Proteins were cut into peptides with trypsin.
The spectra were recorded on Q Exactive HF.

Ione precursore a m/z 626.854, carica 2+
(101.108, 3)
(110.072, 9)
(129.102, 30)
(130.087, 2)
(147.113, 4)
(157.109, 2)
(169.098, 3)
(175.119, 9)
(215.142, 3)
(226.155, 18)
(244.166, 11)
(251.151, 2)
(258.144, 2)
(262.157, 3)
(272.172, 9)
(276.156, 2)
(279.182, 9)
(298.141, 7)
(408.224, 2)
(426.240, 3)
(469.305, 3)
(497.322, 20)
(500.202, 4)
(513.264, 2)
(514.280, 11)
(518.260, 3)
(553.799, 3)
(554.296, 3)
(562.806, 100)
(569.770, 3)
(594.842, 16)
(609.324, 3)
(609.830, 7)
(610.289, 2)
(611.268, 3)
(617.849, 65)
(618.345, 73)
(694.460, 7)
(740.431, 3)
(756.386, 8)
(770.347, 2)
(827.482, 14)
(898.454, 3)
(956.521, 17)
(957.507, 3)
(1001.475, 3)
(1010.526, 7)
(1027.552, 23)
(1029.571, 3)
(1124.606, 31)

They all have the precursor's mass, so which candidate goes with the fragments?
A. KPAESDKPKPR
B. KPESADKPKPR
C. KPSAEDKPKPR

Option: A; peptide: KPAESDKPKPR. b and y ions matched: 14 for A, 11 for B and 11 for C.

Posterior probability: 0.99
Marked peaks: 175.119: y1+, 272.172: y2+, 497.322: y4+, 740.431: y6+, 827.482: y7+, 956.521: y8+, 1027.552: y9+, 514.280: y9++, 1124.606: y10+, 562.806: y10++, 226.155: b2+, 426.240: b4+, 513.264: b5+, 756.386: b7+, 157.109: y1-H2O+, 1010.526: y9-NH3+, 553.799: y10-H2O++, 554.296: y10-NH3++, 279.182: b3-H2O+, 408.224: b4-H2O+, 610.289: b6-H2O+, 611.268: b6-NH3+, 101.108: a1+, 617.849: precursor-H2O++, 618.345: precursor-NH3++, 169.098: int. PA, 298.141: int. PAE, 500.202: int. PAESD